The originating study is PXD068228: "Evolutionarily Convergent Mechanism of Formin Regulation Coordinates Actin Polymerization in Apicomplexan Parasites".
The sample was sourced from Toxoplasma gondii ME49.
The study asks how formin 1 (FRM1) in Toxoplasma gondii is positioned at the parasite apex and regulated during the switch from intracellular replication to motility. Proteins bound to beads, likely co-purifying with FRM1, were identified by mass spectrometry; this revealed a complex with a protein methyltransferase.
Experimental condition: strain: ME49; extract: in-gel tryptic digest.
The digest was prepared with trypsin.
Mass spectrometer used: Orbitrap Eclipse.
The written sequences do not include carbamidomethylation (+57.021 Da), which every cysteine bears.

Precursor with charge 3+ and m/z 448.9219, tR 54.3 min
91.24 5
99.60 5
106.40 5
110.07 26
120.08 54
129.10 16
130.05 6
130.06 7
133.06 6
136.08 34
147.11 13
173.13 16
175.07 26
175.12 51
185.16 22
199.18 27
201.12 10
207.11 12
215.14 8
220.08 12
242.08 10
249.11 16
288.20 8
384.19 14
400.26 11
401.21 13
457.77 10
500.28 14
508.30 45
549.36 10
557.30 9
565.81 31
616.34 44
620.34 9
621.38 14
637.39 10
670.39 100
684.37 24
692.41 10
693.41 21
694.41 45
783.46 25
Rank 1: LTDTDLEIIRR
Probability: 99%
Calculated monoisotopic mass: 1343.7409 Da
Protein match: Ribosome biogenesis protein BOP1 homolog (TGME49_301390, A0A125YLE8)
Position in protein: 317-327
Taxon: Toxoplasma gondii
Precursor neutral mass: 1343.744 Da
Order not shown by the fragments: L6-R10
Explained peaks: y1 = 175.12 | y6^2 = 400.26 | y7^2 = 457.77 | y8^2 = 508.30 | y9^2 = 565.81 | y10^2 = 616.34 | b2 = 215.14 | y9-NH3^2 = 557.30